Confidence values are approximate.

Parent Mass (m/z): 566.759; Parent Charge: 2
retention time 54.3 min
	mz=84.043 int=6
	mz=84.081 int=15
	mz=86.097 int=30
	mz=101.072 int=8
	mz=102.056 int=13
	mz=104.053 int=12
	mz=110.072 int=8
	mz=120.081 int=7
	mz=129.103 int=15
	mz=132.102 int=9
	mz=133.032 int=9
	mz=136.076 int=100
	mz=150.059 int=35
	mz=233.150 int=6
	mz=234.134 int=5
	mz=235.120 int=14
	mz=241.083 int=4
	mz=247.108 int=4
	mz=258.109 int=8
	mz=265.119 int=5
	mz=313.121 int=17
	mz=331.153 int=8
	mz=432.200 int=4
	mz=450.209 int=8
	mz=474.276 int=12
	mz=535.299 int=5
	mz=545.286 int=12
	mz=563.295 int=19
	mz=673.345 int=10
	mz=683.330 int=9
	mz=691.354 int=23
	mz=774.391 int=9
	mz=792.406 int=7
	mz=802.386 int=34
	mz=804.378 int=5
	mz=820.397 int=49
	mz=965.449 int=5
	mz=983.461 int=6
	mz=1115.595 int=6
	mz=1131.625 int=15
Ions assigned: y1+ +M 150.06, y2+ +Y 313.12, b2+ +HP 235.12, b4+ +NT 450.21, b5+ +I 563.30, b6+ +Q 691.35, b7+ +E 820.40, b8+ +Y 983.46, b3-H2O+ 331.15, b4-H2O+ 432.20, b5-H2O+ 545.29, b6-H2O+ 673.35, b7-H2O+ 802.39, b8-H2O+ 965.45, a5+ 535.30, a7+ 792.41, QE internal 258.11, imm. L/I 86.10, imm. Q 101.07, imm. E 102.06, imm. M 104.05, imm. H 110.07, imm. Y 136.08
Putative IDs:
  HPNTIQEYM | 99%
Elemental formula: C49H73N13O16S | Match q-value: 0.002 | Protein: Clustered mitochondria protein homolog (CLUH, O75153) | Order taken from the database: H1-P2, N3-T4

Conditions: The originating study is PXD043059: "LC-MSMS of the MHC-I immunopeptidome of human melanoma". Sample from Homo sapiens. Conditions of this sample: extract: MHC class I immunoprecipitated peptides. No protease was added before measurement. Mass spectrometer used: orbitrap.